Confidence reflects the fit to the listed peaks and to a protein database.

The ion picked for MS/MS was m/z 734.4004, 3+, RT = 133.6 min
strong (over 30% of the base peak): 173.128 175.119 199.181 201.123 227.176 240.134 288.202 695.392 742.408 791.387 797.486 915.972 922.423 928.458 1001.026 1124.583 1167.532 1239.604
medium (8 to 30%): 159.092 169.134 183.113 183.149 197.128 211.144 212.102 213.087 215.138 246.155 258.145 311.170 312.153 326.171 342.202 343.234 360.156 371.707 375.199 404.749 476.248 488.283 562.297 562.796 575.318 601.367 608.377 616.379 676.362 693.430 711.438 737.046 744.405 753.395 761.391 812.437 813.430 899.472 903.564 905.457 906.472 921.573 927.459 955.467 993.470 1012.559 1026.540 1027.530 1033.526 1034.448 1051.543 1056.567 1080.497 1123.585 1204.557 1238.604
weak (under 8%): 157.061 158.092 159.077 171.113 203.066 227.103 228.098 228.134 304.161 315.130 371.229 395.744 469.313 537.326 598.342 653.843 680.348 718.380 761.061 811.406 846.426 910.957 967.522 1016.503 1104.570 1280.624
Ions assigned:
175.119	y1 +R
246.155	y2 +A
375.199	y3 +E
476.248	y4 +T
575.318	y5 +V
676.362	y6 +T
791.387	y7 +D
922.423	y8 +M
993.470	y9 +A
1080.497	y10 +S
1167.532	y11 +S
1280.624	y12 +L
915.972	y17(2+)
371.229	b3 +EIK
711.438	b6 +LNI
404.749	b7(2+) +P
921.573	b8 +L
158.092	y1-NH3
693.430	b6-H2O
395.744	b7-H2O(2+)
903.564	b8-H2O
215.138	a2
343.234	a3
469.313	internal-IKLN
Best hit: EIKLNIPLLSSAMDTVTEAR
How sure: high, 95%
Mods: none; Calculated mass: 2200.1773 Da; Share of listed intensity explained: 29%

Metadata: The study's record names Alteromonas macleodii and Ruegeria pomeroyi DSS-3. Sample details: strain: DSS-3; material: cells; medium: acetate. The peptides result from digestion with trypsin. MS instrument: Orbitrap Fusion.